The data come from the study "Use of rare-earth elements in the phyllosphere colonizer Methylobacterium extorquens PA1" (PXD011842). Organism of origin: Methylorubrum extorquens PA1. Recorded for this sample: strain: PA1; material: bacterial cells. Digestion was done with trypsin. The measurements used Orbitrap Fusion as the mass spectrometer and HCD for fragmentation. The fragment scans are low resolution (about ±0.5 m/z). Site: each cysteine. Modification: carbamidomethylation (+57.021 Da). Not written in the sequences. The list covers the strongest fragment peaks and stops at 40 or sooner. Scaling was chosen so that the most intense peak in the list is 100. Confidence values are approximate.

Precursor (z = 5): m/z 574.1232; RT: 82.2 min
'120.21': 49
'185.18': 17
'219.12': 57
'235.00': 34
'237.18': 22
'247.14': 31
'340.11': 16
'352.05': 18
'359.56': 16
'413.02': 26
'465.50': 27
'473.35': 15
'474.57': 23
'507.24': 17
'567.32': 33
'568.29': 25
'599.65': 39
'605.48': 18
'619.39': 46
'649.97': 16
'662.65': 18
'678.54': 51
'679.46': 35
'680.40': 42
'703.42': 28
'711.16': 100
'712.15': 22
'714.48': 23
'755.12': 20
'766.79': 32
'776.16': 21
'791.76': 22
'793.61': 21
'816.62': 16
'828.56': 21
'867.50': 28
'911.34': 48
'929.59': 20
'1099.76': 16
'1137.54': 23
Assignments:
| m/z | ion |
|---|---|
| 473.35 | y4+ |
| 237.18 | y4++ |
| 703.42 | y6+ |
| 929.59 | y8+ |
| 465.50 | y8++ |
| 1099.76 | y10+ |
| 662.65 | y12++ |
| 711.16 | y13++ |
| 474.57 | y13+++ |
| 867.50 | y16++ |
| 911.34 | y17++ |
| 1137.54 | y21++ |
| 247.14 | b2+ |
| 567.32 | b10++ |
| 219.12 | a2+ |
| 120.21 | imm F |
Leading candidate: VFLPHPEILSALEPSHGILIDDGKLR - 0.90
Modifications: none
Chemical formula: C132H212N34O37
Monoisotopic mass: 2865.5753 Da
Explained intensity: 47%
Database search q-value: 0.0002
Source protein: Pyruvate kinase (pyk, A0A1S1P7P5)
Protein positions: 107-132
Measured neutral mass: 2865.580 Da
Residues the ladder does not order: V1-F2, L3-H5, P6-L9, A11-E13, S15-H16, G17-I18, G23-R26